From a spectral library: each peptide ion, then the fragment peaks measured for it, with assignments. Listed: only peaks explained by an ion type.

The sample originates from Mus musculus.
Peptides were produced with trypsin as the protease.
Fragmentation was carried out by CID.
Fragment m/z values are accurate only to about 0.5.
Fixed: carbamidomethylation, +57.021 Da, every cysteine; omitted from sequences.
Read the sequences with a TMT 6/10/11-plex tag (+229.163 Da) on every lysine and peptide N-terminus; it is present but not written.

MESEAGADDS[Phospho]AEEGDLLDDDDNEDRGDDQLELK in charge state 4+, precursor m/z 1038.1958
366.33	43	y4++
376.22	41	y1+
489.25	59	y2+
618.24	74	y3+
619.23	38	y3+ iso1
706.43	27	b4+
731.26	31	y4+
777.08	57	b5+
859.39	18	y5+
910.01	37	b16-H3PO4++
1060.59	71	y16++
1117.94	100	y17++
1146.37	21	y8+
1173.97	43	y18++
1260.31	82	y20++
1324.65	20	y21++
1502.36	41	b12+ or b25++
1631.64	49	b13+
1709.97	22	b29++
Conf.: high, 90%
Alternative assignments: MES[Phospho]EAGADDSAEEGDLLDDDDNEDRGDDQLELK (very low, 5%)

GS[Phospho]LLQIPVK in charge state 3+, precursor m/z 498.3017
286.77	77	y3++ or b1+
340.71	5	b4++
343.32	27	y4++
355.76	2	b5-H3PO4++
376.22	14	y1+
377.23	2	y1+ iso1
404.74	28	b5++
407.36	5	y5++
412.38	8	b6-H3PO4++
454.22	4	b2+
475.27	10	y2+
476.31	4	y2+ iso1
559.39	3	b8++
572.31	100	y3+
573.32	15	y3+ iso1
680.18	6	b4+
681.15	1	b4+ iso1
685.28	4	y4+
808.20	55	b5+
809.21	19	b5+ iso1
921.27	27	b6+
922.35	10	b6+ iso1
Conf.: very high, 99%

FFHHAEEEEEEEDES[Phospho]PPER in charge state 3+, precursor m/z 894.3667
377.27	3	b1+
401.16	3	y3+
498.19	48	y4+
499.58	20	b6++ or b10-H2O+++
524.23	4	b2+
564.26	12	b7++
567.26	3	y5-H3PO4+
628.87	20	b8++
661.19	20	b3+
662.25	4	b3+ iso1
665.15	8	y5+
693.27	32	b9++
696.10	11	y6-H3PO4+ or b15-H3PO4+++
757.86	41	b10++
798.27	7	b4+
799.35	2	b4+ iso1
811.18	8	y7-H3PO4+
812.13	3	y7-H3PO4+ iso1
822.39	48	b11++
836.21	10	b18+++
842.36	2	y13++
851.31	2	b5-H2O+
886.84	12	b12++
909.13	5	y7+
940.20	9	y8-H3PO4+
941.26	2	y8-H3PO4+ iso1
944.42	48	b13++
998.28	4	b6+
1009.27	13	b14++
1010.82	5	y16++
1043.45	100	b15-H3PO4++
1069.45	8	y9-H3PO4+
1091.83	3	b16-H3PO4++
1167.23	4	y9+
1205.09	7	b18-H3PO4++
1296.23	3	y10+
1385.40	2	b9+
1425.55	3	y11+
1456.39	3	y12-H3PO4+
1714.53	3	y14-H3PO4+
Conf.: very high, 99%